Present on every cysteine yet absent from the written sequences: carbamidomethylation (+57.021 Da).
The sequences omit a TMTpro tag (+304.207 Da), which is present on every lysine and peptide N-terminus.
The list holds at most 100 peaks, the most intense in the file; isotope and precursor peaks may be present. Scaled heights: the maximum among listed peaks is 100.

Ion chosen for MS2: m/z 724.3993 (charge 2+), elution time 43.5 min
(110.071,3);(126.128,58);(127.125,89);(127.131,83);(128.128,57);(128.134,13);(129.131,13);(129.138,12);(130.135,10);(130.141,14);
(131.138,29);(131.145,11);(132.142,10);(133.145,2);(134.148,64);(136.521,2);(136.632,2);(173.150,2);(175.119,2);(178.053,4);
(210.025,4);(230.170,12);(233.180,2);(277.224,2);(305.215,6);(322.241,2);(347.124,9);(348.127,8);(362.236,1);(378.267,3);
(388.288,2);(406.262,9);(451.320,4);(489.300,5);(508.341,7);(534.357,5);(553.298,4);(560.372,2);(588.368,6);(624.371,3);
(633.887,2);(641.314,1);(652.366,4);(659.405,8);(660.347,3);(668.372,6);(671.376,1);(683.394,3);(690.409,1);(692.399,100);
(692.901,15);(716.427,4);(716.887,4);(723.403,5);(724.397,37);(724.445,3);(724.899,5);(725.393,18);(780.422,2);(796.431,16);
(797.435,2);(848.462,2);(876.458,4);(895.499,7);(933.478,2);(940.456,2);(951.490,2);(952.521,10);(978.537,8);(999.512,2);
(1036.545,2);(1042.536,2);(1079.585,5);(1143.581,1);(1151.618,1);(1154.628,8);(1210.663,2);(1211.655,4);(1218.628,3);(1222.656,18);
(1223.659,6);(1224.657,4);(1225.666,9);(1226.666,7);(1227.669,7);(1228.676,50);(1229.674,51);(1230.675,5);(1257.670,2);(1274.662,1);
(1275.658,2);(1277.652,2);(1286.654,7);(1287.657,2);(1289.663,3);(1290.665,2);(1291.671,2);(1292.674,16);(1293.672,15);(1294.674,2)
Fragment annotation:
126.128	tag reporter
127.125	tag reporter
127.131	tag reporter
128.128	tag reporter
128.134	tag reporter
129.131	tag reporter
129.138	tag reporter
130.135	tag reporter
130.141	tag reporter
131.138	tag reporter
131.145	tag reporter
132.142	tag reporter
133.145	tag reporter
134.148	tag reporter
305.215	tag ion
378.267	a1
406.262	b1
451.320	y1
489.300	b2-64
508.341	y2
553.298	b2
588.368	b3-64
624.371	a3
652.366	b3
659.405	b4-64
668.372	y3
692.399	p-64(2+)
692.901	p-64(2+) M+1
716.427	b5-64
724.397	p(2+)
724.899	p(2+) M+1
780.422	b5
796.431	y5
797.435	y5 M+1
876.458	b6-64
895.499	y6
933.478	b7-64
940.456	b6
978.537	y7-64
1042.536	y7
Candidate peptides: {"TM[+15.9949]VAGCGK": "90%"}
Formula: C48[13C]14H108N12[15N]4O18S2
Monoisotopic mass: 1446.7820 Da
Error: +1.4 ppm
Matched intensity: 67%
Cleavages seen: 6 of 7
From protein: CD151 antigen (Cd151, O35566)
Position in protein: 187-194
Stretches of unproven order: A4-G5

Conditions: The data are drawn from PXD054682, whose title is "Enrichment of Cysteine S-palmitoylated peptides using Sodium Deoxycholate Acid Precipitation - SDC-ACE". The study's record names Acyrthosiphon pisum and Mus musculus. Sample conditions: material: tissue membrane protein fraction (pooled TMT mix of six tissues); tmt channels: kidney, heart, brain, liver, brown adipose tissue, white adipose tissue (2 replicates each), tissue mixture; extract: SDC-ACE enriched de-palmitoylated peptides; method: TMTpro labelling, high pH RP fractionation, Orbitrap Exploris 480, HCD; fraction: high pH fraction 05. Proteolytic enzyme: trypsin. These are HCD spectra.